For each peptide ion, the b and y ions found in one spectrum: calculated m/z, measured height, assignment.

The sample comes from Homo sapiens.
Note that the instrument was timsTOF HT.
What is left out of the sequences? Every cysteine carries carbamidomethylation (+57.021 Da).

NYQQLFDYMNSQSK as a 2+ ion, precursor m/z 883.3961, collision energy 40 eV
234.145 : 0.26 <y2>
406.172 : 0.18 <b3>
449.235 : 0.51 <y4>
534.231 : 0.58 <b4>
563.278 : 1.00 <y5>
647.315 : 0.23 <b5>
694.319 : 0.31 <y6>
794.383 : 0.16 <b6>
857.382 : 0.23 <y7>
972.409 : 0.28 <y8>
1119.478 : 0.24 <y9>
1232.562 : 0.14 <y10>
1360.620 : 0.15 <y11>

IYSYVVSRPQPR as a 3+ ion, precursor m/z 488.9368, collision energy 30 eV
272.172 : 0.34 <y2>
420.246 : 0.24 <y7^2>
469.780 : 0.66 <y8^2>
497.283 : 0.16 <y4>
551.312 : 0.60 <y9^2>
594.828 : 1.00 <y10^2>
676.359 : 0.47 <y11^2>
740.416 : 0.17 <y6>
812.419 : 0.37 <b7>

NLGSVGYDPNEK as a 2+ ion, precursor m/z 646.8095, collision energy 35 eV
228.134 : 1.00 <b2>
372.188 : 0.74 <b4>
487.251 : 0.33 <y4>
602.278 : 0.39 <y5>
822.363 : 0.60 <y7>
903.421 : 0.52 <b9>
921.431 : 0.36 <y8>
1008.463 : 0.40 <y9>
1065.485 : 0.42 <y10>

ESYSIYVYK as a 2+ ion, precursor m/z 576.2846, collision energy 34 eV
310.176 : 0.66 <y2>
409.245 : 0.30 <y3>
467.177 : 0.22 <b4>
572.308 : 0.43 <y4>
685.392 : 0.49 <y5>
772.424 : 0.43 <y6>
935.487 : 1.00 <y7>
1022.519 : 0.54 <y8>

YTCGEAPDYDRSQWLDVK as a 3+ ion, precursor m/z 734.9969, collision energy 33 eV
246.181 : 0.30 <y2>
425.149 : 0.65 <b3>
516.285 : 0.29 <y8^2>
611.213 : 0.30 <b5>
655.330 : 0.49 <y10^2>
660.372 : 0.16 <y5>
682.250 : 0.29 <b6>
761.370 : 1.00 <y12^2>
796.889 : 0.38 <y13^2>
861.410 : 0.24 <y14^2>
889.921 : 0.48 <y15^2>
969.936 : 0.27 <y16^2>
979.405 : 0.10 <b16^2>
1020.460 : 0.28 <y17^2>
1028.939 : 0.19 <b17^2>

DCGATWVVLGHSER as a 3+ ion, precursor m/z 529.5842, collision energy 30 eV
264.630 : 0.73 <y4^2>
333.086 : 0.58 <b3>
349.683 : 0.55 <y6^2>
391.194 : 0.38 <y3>
399.217 : 1.00 <y7^2>
448.751 : 0.44 <y8^2>
505.171 : 0.47 <b5>
528.253 : 0.31 <y4>
541.791 : 0.45 <y9^2>
585.274 : 0.30 <y5>
592.315 : 0.84 <y10^2>
656.344 : 0.84 <y12^2>
691.250 : 0.30 <b6>
698.358 : 0.84 <y6>
797.426 : 0.62 <y7>
896.495 : 1.00 <y8>
1082.574 : 0.44 <y9>

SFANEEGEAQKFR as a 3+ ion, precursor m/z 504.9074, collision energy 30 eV
235.108 : 0.52 <b2>
322.187 : 0.78 <y2>
389.714 : 0.52 <y6^2>
420.188 : 0.61 <b4>
450.282 : 0.58 <y3>
482.746 : 0.86 <y8^2>
578.341 : 0.80 <y4>
604.289 : 0.34 <y10^2>
639.807 : 1.00 <y11^2>
649.378 : 0.39 <y5>
778.421 : 0.24 <y6>
835.442 : 0.50 <y7>
964.485 : 0.27 <y8>
1093.527 : 0.22 <y9>

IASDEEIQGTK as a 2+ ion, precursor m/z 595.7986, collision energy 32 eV
387.187 : 0.31 <b4>
433.241 : 1.00 <y4>
546.325 : 0.50 <y5>
645.273 : 0.25 <b6>
804.410 : 0.47 <y7>
919.437 : 0.77 <y8>
1006.469 : 0.38 <y9>
1077.506 : 0.72 <y10>